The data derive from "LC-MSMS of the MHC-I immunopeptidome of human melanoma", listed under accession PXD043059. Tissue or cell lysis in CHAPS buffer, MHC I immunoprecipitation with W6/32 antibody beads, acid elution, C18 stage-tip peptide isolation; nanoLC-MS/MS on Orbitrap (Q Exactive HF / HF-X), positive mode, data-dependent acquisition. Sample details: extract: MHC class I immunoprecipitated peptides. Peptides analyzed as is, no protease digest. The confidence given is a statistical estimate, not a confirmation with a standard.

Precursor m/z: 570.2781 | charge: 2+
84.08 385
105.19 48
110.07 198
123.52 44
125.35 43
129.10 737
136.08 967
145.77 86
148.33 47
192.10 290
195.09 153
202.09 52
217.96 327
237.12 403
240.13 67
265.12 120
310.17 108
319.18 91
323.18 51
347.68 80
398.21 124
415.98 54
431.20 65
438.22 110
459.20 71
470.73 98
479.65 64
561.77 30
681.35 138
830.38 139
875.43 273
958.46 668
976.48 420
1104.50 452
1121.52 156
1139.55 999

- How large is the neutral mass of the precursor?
  That works out to 1138.542 Da: (m/z − 1.00728) × 2.

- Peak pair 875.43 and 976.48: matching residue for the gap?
  Delta = 101.05; match: threonine (T) (residue mass 101.05).

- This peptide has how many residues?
  Number of residues: 9.

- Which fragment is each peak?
  m/z 310.17: y2 +KY
m/z 681.35: y5 +KNE
m/z 875.43: y7 +GH
m/z 438.22: y7++
m/z 976.48: y8 +T
m/z 265.12: b2 +YT
m/z 459.20: b4 +GH
m/z 830.38: b7 +KNE
m/z 958.46: b8 +K
m/z 470.73: b8-H2O++
m/z 237.12: a2
m/z 431.20: a4
m/z 561.77: parent-NH3++
m/z 1139.55: parent
m/z 195.09: int. GH
m/z 323.18: int. GHK
m/z 84.08: Imm-K-NH3
m/z 110.07: Imm-H
m/z 136.08: Imm-Y

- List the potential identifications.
  YTGHKNEKY
Confidence: 99%

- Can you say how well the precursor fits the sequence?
  Since the calculated m/z is 570.2776, the error works out to +0.8 ppm.

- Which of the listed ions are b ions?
  b2, b4, b7 and b8.

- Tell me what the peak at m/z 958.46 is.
  What appears at m/z 958.46 is b8, namely the first 8 residues (YTGHKNEK), charge 1+.